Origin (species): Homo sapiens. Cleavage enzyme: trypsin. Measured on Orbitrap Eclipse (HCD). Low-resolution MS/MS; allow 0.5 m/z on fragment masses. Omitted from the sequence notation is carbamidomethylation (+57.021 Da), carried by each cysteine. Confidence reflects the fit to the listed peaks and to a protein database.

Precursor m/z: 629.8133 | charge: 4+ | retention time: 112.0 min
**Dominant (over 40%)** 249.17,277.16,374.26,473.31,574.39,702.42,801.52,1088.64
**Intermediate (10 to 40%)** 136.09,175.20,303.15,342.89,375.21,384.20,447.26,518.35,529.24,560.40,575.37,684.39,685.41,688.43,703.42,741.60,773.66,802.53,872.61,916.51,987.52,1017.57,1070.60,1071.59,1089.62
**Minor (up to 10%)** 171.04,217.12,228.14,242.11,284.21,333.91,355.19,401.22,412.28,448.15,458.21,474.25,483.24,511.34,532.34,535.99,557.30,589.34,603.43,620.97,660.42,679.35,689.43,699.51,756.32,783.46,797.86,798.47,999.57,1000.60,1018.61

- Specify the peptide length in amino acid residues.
  Length: 21 residues.

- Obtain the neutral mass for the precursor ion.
  Using (m/z − 1.00728) × 4, the mass is 2515.224 Da.

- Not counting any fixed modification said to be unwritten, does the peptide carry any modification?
  Negative.

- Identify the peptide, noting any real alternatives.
  1. LAVVHESEGLLGYIYCDFFQR, high, 99%

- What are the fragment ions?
  1017.57 [b10-H2O or y7-H2O] | 136.09 [imm. Y] | 518.35 [b10++ or y7++] | 872.61 [y6] | 175.20 [y1] | 741.60 [b14++ or y11++] | 303.15 [y2] | 284.21 [b3] | 603.43 [b12++] | 355.19 [a4] | 797.86 [y12++]

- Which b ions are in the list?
  b3 and b12.

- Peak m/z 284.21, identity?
  mz=284.21; ion=b3; description=the first 3 residues (LAV), charge 1+

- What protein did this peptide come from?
  Mitochondrial intermediate peptidase (MIPEP, Q99797), residues 420 to 440.